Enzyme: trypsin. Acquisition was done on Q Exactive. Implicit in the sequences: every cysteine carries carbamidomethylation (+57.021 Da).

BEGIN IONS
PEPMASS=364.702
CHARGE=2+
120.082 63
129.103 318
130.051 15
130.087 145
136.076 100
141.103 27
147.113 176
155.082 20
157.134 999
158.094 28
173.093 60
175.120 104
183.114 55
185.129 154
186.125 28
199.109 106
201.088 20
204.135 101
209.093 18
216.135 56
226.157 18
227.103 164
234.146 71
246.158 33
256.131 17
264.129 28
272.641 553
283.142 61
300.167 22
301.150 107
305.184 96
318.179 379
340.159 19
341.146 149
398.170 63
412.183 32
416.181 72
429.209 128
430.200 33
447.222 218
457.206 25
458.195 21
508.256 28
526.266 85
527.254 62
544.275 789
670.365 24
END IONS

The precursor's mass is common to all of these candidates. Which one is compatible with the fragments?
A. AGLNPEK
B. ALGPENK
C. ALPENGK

Option C. Ion types: b and y; matched: 1 for A, 4 for B and 7 for C.

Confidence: 99%
Matched peaks:
* 147.113 = y1+ +K
* 204.135 = y2+ +G
* 318.179 = y3+ +N
* 447.222 = y4+ +E
* 544.275 = y5+ +P
* 272.641 = y5++
* 185.129 = b2+ +AL
* 129.103 = y1-H2O+
* 130.087 = y1-NH3+
* 186.125 = y2-H2O+
* 300.167 = y3-H2O+
* 301.150 = y3-NH3+
* 429.209 = y4-H2O+
* 526.266 = y5-H2O+
* 264.129 = y5-NH3++
* 157.134 = a2+
* 199.109 = int(PE-CO)
* 209.093 = int(PE-H2O)
* 227.103 = int(PE)
* 341.146 = int(PEN)
* 398.170 = int(PENG)